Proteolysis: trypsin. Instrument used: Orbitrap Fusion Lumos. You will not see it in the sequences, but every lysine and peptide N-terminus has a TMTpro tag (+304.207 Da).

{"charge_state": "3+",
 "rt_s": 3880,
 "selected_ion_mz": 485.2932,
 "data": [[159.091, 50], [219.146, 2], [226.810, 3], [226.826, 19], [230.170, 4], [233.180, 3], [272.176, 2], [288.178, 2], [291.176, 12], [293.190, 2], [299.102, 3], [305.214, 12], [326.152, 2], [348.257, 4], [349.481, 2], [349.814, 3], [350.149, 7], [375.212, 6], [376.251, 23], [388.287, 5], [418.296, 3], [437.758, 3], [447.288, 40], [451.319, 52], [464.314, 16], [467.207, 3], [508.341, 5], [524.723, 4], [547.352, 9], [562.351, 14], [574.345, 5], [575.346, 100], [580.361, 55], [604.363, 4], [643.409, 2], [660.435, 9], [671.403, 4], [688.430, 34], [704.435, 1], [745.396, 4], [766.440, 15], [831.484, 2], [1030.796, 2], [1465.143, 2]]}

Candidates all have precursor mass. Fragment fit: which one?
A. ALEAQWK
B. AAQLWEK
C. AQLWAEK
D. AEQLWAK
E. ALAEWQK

Candidate B. Ion types: b and y; matched: 2 for A, 7 for B, 3 for C, 2 for D and 2 for E.

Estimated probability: 0.99
Peak annotations:
y1 +K 451.32
y2 +E 580.36
y3 +W 766.44
b1 +A 376.25
b2 +A 447.29
b3 +Q 575.35
b4 +L 688.43
y2-H2O 562.35
y3-NH3^2+ 375.21
b4-NH3 671.40
a1 348.26
a3 547.35
a4 660.44
imm(W) 159.09
tag ion 305.21